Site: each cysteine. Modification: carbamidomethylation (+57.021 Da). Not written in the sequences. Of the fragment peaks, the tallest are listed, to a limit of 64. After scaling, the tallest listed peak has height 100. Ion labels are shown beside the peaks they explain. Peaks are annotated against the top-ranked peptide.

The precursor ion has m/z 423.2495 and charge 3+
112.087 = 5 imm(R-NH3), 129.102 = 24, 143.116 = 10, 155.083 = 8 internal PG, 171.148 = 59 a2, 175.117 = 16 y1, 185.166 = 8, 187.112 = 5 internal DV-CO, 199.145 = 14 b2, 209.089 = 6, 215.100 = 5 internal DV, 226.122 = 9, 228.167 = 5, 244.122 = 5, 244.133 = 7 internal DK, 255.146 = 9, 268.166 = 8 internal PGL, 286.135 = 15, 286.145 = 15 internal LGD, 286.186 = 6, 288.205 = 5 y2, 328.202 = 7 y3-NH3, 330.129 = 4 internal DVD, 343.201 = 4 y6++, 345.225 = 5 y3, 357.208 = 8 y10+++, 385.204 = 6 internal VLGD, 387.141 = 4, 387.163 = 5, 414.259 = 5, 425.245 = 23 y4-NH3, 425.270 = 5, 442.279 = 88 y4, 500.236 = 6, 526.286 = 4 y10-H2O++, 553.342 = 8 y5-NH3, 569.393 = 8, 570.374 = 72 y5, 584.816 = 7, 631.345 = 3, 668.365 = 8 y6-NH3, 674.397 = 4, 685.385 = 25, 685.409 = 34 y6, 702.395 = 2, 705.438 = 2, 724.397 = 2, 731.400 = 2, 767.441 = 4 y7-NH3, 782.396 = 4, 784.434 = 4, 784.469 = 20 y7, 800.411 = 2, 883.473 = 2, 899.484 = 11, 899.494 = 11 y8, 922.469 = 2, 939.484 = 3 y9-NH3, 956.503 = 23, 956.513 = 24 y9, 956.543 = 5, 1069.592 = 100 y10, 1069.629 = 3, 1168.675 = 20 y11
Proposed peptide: VVLGDVDKPGLR (prob. 0.99)
Modified residues: none; Molecular formula: C56H98N16O17; Explained intensity: 72%; Cleavages seen: 11 of 11; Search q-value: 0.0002; Precursor neutral mass: 1266.727 Da

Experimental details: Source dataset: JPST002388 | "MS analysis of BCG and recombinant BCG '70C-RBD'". Sample details: organism: Mycobacterium bovis BCG; medium: Sauton medium; extract: SDS-PAGE gel band, in-gel trypsin digest. Digestion was done with trypsin. Instrument for these spectra: TripleTOF 5600.